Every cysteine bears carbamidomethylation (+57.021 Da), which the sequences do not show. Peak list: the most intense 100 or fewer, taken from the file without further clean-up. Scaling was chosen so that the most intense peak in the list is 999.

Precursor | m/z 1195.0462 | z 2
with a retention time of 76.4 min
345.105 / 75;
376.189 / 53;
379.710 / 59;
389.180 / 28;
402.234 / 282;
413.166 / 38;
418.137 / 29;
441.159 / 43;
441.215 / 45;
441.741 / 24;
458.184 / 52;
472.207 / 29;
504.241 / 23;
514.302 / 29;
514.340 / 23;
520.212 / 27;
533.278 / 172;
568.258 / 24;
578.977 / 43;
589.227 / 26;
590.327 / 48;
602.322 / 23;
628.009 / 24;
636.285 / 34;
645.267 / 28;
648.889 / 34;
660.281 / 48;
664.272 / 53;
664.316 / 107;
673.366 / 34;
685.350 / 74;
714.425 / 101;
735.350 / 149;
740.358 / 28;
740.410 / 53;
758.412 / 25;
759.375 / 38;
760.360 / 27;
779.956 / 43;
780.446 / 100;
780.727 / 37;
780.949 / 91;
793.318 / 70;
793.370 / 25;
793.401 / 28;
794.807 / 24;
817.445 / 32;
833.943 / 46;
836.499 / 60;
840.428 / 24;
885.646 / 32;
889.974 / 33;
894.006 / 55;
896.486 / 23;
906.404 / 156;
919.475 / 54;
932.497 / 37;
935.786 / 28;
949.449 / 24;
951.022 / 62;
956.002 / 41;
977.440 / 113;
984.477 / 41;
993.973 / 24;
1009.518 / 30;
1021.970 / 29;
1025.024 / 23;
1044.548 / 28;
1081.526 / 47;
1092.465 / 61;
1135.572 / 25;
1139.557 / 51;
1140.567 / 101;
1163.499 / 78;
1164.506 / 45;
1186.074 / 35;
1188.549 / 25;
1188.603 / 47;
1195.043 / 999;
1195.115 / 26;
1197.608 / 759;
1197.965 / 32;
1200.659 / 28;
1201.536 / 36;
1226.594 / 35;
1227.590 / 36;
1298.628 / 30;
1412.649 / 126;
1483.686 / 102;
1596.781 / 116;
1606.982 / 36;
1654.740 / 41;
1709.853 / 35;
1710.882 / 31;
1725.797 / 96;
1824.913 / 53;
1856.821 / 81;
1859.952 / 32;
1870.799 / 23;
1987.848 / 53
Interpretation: ACDAFVELADASGYALAMMPSAK
ID confidence: 99%
Close rivals: none
Mods: only the fixed ones; Chemical formula: C103H161N25O34S3; Monoisotopic mass: 2388.0800 Da; Mass error: -0.9 ppm; Intensity explained: 48%; Bond coverage: 14 of 22; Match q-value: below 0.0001; Observed mass: 2388.078 Da; Order taken from the database: A1-A4, G13-Y14, A15-L16, P20-K23
Assigned peaks:
376.19	int FVE
402.23	y4
418.14	b4
533.28	y5
664.27	b6
664.32	y6
735.35	y7
793.32	b7
906.40	b8
919.48	y9
949.45	a9
977.44	b9
1092.47	b10
1139.56	y11
1163.50	b11
1164.51	b11 13C
1195.04	precursor^2
1226.59	y12
1227.59	y12 13C
1412.65	y14
1483.69	y15
1596.78	y16
1654.74	b16
1725.80	b17
1824.91	y18
1856.82	b18
1987.85	b19

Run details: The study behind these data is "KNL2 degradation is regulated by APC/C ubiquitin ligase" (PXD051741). The biological material was derived from Arabidopsis thaliana. Recorded for this sample: extract: IgG bead affinity purification, in-gel tryptic digest. Proteins were proteolysed with trypsin. Which instrument? maXis.